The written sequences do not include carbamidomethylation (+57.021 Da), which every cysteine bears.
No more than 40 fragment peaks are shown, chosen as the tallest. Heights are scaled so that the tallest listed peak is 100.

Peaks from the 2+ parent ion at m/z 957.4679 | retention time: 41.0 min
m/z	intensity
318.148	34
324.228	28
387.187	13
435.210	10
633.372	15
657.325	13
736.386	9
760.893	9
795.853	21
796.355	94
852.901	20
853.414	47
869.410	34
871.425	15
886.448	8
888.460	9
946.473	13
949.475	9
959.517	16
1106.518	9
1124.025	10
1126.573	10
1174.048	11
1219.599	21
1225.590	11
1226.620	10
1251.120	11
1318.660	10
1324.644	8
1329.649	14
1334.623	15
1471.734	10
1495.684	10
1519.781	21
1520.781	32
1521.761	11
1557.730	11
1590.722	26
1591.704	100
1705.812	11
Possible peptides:
1) PIIPCDLCGTQENLQR	40%
Fragment matches: {"b3": 324.228, "y13(2+)": 795.853, "y7-17": 871.425, "y7": 888.460, "y13": 1590.722}

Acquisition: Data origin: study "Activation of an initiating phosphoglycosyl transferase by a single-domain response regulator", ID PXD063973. Source organism: Myxococcus xanthus DK 1622. Conditions of this sample: strain: DK1622 background; material: cells. Digestion protease: trypsin. The measurements used Orbitrap Exploris 480 as the mass spectrometer and HCD for fragmentation.